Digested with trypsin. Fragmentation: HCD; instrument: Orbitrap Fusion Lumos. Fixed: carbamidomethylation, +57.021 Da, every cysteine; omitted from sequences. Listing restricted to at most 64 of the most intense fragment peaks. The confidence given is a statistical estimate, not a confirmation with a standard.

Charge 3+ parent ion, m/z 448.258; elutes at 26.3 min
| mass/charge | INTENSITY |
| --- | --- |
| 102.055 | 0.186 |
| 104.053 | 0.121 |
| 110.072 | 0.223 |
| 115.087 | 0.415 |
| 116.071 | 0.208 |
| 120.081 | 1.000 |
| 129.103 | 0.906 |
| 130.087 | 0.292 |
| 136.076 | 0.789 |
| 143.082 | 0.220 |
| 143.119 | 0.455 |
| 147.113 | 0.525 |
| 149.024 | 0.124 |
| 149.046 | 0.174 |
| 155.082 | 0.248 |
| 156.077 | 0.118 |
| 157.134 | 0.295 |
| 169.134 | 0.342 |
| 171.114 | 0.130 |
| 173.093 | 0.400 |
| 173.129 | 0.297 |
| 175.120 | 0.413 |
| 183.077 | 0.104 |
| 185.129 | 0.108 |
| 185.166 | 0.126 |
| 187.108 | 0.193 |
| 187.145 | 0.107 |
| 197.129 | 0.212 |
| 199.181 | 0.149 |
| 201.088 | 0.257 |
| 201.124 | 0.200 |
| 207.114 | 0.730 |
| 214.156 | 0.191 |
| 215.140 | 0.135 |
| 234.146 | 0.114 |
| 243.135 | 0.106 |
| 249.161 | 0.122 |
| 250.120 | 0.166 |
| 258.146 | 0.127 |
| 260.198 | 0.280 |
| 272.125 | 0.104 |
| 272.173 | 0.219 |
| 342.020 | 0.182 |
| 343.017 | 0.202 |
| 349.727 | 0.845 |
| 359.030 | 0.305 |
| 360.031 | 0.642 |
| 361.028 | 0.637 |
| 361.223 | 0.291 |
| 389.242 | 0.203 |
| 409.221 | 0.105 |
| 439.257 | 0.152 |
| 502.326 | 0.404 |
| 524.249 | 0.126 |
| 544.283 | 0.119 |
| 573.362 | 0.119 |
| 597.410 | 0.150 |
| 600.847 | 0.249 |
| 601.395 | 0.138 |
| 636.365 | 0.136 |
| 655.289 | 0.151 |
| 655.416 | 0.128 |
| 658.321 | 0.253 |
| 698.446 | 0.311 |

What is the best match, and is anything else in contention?
AAAEADKIAILEK
Chance of being right: 0.99

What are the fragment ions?
147.113 → y1
389.242 → y3
502.326 → y4
573.362 → y5
600.847 → y11²⁺
636.365 → y12²⁺
143.082 → b2
129.103 → y1-H2O
130.087 → y1-NH3
258.146 → y2-H2O
115.087 → a2
102.055 → immonium E

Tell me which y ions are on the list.
y1, y3, y4, y5, y11 and y12.

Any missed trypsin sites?
Yes, 1: after K7.

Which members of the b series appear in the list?
b2.

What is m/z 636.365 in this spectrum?
At m/z 636.365 the ion is y12²⁺, which denotes the last 12 residues (AAEADKIAILEK), charge 2+.